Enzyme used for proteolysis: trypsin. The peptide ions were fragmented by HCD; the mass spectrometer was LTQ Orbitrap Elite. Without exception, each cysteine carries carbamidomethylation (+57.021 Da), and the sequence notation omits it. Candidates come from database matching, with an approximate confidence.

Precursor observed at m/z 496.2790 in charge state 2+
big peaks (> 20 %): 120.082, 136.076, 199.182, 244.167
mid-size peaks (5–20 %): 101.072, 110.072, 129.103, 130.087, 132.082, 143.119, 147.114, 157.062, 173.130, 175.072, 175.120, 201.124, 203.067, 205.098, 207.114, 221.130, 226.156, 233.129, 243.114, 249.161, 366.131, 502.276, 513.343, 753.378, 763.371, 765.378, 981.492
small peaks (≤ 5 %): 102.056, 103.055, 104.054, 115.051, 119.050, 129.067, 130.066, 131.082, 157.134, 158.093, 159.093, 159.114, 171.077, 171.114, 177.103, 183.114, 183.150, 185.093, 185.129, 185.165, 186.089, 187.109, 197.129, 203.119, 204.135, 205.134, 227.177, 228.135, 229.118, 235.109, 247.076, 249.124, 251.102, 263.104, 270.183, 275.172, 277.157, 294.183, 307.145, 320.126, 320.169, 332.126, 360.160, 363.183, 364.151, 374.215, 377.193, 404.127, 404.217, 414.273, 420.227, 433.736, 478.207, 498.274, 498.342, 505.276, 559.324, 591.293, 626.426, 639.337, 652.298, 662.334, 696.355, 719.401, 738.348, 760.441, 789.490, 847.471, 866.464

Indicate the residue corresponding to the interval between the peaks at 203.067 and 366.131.
The distance between the peaks is 163.064, which fits the residue mass of tyrosine (Y), 163.063.

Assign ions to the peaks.
147.11 [y1] | 244.17 [y2] | 414.27 [y4] | 513.34 [y5] | 626.43 [y6] | 789.49 [y7] | 203.07 [b2] | 366.13 [b3] | 129.10 [y1-H2O] | 130.09 [y1-NH3] | 226.16 [y2-H2O] | 175.07 [a2] | 270.18 [internal LVG] | 136.08 [imm(Y)]

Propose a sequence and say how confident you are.
SDYLVGIPK (confidence 99%)

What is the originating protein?
rRNA methyltransferase 1, mitochondrial (CAALFM_C204820WA, A0A1D8PHA0), residues 437 to 445.

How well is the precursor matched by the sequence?
Expected m/z 496.2766; deviation +4.9 ppm.

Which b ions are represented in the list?
b2 and b3.

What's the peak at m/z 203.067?
For m/z 203.067, the assignment is b2: the first 2 residues (SD), charge 1+.